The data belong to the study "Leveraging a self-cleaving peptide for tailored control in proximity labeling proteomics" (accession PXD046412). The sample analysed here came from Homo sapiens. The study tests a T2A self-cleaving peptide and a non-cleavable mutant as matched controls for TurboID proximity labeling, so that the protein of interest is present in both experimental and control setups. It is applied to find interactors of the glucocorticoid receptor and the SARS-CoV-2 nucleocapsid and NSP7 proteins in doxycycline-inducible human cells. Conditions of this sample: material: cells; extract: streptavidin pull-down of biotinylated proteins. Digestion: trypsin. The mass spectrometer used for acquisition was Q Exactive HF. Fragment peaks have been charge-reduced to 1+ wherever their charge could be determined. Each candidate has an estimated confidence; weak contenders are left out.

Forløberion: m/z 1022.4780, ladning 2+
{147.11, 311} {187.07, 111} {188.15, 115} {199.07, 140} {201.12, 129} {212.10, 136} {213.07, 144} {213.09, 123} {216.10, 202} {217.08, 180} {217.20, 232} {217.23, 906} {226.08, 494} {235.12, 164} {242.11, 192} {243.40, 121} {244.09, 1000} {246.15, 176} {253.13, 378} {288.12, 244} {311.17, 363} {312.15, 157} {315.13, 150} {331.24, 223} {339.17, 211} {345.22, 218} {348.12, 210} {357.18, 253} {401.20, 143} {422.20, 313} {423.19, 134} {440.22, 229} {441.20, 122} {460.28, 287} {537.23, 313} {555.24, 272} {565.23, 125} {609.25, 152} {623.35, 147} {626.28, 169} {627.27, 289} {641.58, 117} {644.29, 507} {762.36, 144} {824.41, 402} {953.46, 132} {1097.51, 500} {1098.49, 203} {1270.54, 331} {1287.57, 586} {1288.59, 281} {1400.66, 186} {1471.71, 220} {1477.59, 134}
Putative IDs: {"ENITDAIW(+3.99)GSESNYEAIK": 0.90}
Calculated mass: 2042.9433 Da
Error: -0.9 ppm
Backbone bonds with an ion: 12 of 17
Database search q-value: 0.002
Protein: Nuclear pore complex protein Nup133 (NUP133, Q8WUM0)
Location: 318-335
Precursor neutral mass: 2042.941 Da
Order not shown by the fragments: E1-N2, T4-D5, G9-S10, S12-N13, A16-I17
Peak assignments: 147.11 (y1); 331.24 (y3); 460.28 (y4); 623.35 (y5); 824.41 (y7); 953.46 (y8); 1097.51 (y10); 1287.57 (y11); 1400.66 (y12); 1471.71 (y13); 244.09 (b2); 357.18 (b3); 644.29 (b6); 1270.54 (y11-17); 226.08 (b2-18); 339.17 (b3-18); 440.22 (b4-18); 441.20 (b4-17); 555.24 (b5-18); 626.28 (b6-18); 627.27 (b6-17); 216.10 (a2); 187.07 (internal DA); 199.07 (internal TD-18); 217.08 (internal TD); 288.12 (internal TDA); 401.20 (internal ITDA)